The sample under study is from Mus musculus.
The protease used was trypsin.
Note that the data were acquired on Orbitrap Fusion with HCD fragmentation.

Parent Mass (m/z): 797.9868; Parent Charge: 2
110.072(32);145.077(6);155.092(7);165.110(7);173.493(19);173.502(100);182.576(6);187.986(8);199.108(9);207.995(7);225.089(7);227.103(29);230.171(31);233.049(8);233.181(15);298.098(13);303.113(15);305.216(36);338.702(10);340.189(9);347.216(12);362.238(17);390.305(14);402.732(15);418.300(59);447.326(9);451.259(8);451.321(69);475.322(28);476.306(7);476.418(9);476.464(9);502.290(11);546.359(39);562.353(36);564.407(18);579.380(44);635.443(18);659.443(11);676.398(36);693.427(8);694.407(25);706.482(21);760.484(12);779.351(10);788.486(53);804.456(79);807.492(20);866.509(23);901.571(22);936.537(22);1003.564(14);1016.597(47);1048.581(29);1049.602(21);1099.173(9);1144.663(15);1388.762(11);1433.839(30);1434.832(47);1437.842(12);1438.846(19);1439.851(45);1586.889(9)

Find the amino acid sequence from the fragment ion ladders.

Since the precursor at m/z 797.9868 has charge 2+, its neutral mass is 1593.959 Da.

y fragments, read from the C-terminus, starting with one water and one proton (19.018):
y1 451.321: +432.303 = K(+304.21)
y2 579.380: +128.059 = Q
y3 694.407: +115.027 = D
y4 807.492: +113.085 = L/I
y5 936.537: +129.045 = E
How far from the last y ion to MH+? 658.43 = an unresolved gap

b series, read from the N-terminus, beginning at a proton (1.007):
b1 418.300: +417.293 = L/I with the terminal +304.21
b2 546.359: +128.059 = Q
b3 659.443: +113.084 = L/I
b4 788.486: +129.043 = E
b5 901.571: +113.085 = L/I
b6 1016.597: +115.026 = D
b7 1144.663: +128.066 = Q
Step from the final b ion to the whole peptide (MH+ - H2O): 432.29 = K(+304.21)

Matched peptide: [TMTpro]-LQLEIDQK[TMTpro]. Calculated mass: 1593.959 Da. The masses do not tell L from I, so that choice is not read from the ladders.

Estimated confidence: 99%
Assigned peaks: intact tag 305.22 | a(1) 390.31 | b(1) 418.30 | y(1) 451.32 | b(2) 546.36 | y(2)-NH3 562.35 | y(2) 579.38 | b(3) 659.44 | y(3)-H2O 676.40 | y(3) 694.41 | b(4) 788.49 | y(4) 807.49 | b(5) 901.57 | y(5) 936.54 | b(6) 1016.60 | b(7) 1144.66
Probable co-eluting peptide: [TMTpro]-GISNQPFPELHC[Carbamidomethyl]AALK[TMTpro] [z=3] - b(2) 475.32 | y(2) 564.41 | y(3) 635.44 | y(4) 706.48 | b(5) 804.46 | y(5) 866.51 | y(6) 1003.56 | b(7) 1048.58